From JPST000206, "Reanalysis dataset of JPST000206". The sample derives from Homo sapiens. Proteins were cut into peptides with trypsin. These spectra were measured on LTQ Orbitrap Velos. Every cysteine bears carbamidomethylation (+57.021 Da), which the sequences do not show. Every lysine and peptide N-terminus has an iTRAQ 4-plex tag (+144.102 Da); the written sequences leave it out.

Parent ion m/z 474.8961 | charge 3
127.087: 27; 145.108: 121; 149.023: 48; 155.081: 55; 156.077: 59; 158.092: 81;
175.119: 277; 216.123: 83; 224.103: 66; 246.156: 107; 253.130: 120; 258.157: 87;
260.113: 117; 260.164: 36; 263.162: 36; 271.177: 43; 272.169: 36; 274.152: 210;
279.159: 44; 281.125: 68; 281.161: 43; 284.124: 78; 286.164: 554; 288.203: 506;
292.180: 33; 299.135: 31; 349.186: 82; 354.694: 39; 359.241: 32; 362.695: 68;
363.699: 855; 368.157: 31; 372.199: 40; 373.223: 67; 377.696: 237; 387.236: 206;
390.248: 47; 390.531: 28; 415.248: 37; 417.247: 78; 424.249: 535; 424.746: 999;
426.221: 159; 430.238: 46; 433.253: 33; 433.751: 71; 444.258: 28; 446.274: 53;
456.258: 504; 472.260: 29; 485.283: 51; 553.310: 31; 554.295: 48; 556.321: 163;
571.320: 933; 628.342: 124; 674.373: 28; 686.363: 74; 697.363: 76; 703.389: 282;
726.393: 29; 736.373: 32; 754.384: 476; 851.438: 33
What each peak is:
| m/z | ion |
|---|---|
| 127.087 | internal PG-28 |
| 145.108 | intact tag |
| 155.081 | internal PG |
| 158.092 | y1-17 |
| 175.119 | y1 |
| 246.156 | a1 |
| 271.177 | y2-17 |
| 274.152 | b1 |
| 284.124 | internal PGE |
| 286.164 | y5^2 |
| 288.203 | y2 |
| 299.135 | internal PGSG |
| 349.186 | y7-18^2 |
| 359.241 | a2 |
| 377.696 | y8-18^2 |
| 387.236 | b2 |
| 417.247 | y3 |
| 426.221 | y9-18^2 |
| 456.258 | b3-98 |
| 553.310 | b4-98 |
| 554.295 | y5-17 |
| 571.320 | y5 |
| 628.342 | y6 |
| 697.363 | b6-98 |
| 754.384 | b7-98 |
| 851.438 | b8-98 |
Peptide candidates:
* EIS[+79.9663]PGSGPGEIR (very likely)
* EISPGS[+79.9663]GPGEIR (long shot)
Modifications: phosphorylation on S3; Elemental formula: C54[13C]3H96N16[15N]O23P; Theoretical neutral mass: 1421.6674 Da; Precursor mass error: -0.6 ppm; Share of listed intensity explained: 53%; Protein: Band 4.1-like protein 2 (EPB41L2, O43491); Position in protein: 713-724; Neutral mass: 1421.666 Da